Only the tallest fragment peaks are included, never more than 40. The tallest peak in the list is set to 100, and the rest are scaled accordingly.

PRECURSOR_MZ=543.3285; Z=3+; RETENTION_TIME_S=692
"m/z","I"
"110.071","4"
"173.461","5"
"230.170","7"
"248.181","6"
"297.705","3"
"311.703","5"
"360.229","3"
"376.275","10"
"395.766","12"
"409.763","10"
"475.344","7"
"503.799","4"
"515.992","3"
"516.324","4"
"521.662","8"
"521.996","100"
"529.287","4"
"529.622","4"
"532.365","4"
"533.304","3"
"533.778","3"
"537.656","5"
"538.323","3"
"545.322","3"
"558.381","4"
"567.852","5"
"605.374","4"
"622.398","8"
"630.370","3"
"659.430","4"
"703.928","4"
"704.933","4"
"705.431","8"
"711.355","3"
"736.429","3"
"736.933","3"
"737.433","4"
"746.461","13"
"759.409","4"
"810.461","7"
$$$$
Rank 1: [TMT6plex]-RVHPVSTM[Oxidation]VK[TMT6plex] (confident, 99%)
Chemical formula: C66[13C]8H128N18[15N]2O18S
Calculated monoisotopic mass: 1626.9645 Da
Mass error: -0.5 ppm
Explained intensity: 64%
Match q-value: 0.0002
Protein: L-lactate dehydrogenase C chain (LDHC, P07864)
Organism: Homo sapiens
Observed mass: 1626.964 Da
Order not shown by the fragments: R1-H3, S6-T7
Peak annotations:
110.071: H immonium
230.170: cleaved tag
311.703: b_3(2+)
360.229: b_4(2+)
376.275: y_1
409.763: b_5(2+)
475.344: y_2
503.799: b_7(2+)
521.996: precursor-CH4SO(3+)
537.656: precursor-NH3(3+)
558.381: y_3-CH4SO
605.374: b_3-NH3
622.398: b_3
659.430: y_4-CH4SO
746.461: y_5-CH4SO
810.461: y_5

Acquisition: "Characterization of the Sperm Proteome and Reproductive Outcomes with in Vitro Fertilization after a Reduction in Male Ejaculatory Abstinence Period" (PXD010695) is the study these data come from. The sample originates from Homo sapiens. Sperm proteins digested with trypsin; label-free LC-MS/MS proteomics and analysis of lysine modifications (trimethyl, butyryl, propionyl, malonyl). Protein cleavage by trypsin. Acquisition: HCD on Orbitrap Fusion.